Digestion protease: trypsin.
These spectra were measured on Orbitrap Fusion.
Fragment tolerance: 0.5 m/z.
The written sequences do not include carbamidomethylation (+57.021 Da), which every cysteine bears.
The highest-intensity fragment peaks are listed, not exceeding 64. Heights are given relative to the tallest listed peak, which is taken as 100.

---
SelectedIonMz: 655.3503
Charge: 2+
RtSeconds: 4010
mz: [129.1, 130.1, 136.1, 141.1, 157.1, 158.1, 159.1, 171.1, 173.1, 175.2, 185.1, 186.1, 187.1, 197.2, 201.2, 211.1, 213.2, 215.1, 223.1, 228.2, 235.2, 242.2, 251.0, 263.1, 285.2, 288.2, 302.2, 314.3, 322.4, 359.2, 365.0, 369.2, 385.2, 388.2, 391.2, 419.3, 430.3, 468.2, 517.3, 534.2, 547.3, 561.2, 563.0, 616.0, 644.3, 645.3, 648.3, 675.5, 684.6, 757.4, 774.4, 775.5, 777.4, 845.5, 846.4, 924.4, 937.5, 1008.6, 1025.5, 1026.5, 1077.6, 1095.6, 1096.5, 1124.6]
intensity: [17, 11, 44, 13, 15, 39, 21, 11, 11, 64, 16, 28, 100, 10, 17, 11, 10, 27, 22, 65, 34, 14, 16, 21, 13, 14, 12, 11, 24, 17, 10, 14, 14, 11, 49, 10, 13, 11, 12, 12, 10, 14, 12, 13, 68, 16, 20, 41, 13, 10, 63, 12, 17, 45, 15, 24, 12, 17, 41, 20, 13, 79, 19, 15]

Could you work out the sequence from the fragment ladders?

The neutral mass calculated from the precursor m/z 655.3503 and charge 2+ is 1308.686 Da.

y series, C-terminal end first, starting from the mass of water plus a proton (19.018):
y1 175.2: +156.2 = R
y2 288.2: +113.0 = L/I
y3 359.2: +71.0 = A
y4 430.3: +71.1 = A
y5 561.2: +130.9 = M
y6 675.5: +114.3 = N
y7 774.4: +98.9 = V
y8 845.5: +71.1 = A
y9 1008.6: +163.1 = Y
y10 1095.6: +87.0 = S
From the final y ion to the full peptide (MH+): 214.1 = perhaps D + V, or L/I + T (order unknown)

b ions in order from the N-terminus, measured from a proton (1.007):
b2 215.1: +214.1 = perhaps D + V, or L/I + T (order unknown)
b3 302.2: +87.1 = S

Putting the steps together: [gap 214.1]SYAVNMAALR. This is not a full sequence. Read L as L or I.

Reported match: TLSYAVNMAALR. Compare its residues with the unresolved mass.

TL weighs 214.132, for the gap of 214.1.
Whole peptide: calculated 1308.686 Da, measured 1308.686.

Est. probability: 0.99
Fragment matches: 136.1: Imm-Y, 157.1: y1-H2O, 175.2: y1, 187.1: a2, 197.2: b2-H2O, 215.1: b2, 288.2: y2, 302.2: b3, 359.2: y3, 430.3: y4, 561.2: y5, 675.5: y6, 757.4: y7-NH3, 774.4: y7, 775.5: y7 13C, 845.5: y8, 846.4: y8 13C, 1008.6: y9, 1077.6: y10-H2O, 1095.6: y10, 1096.5: y10 13C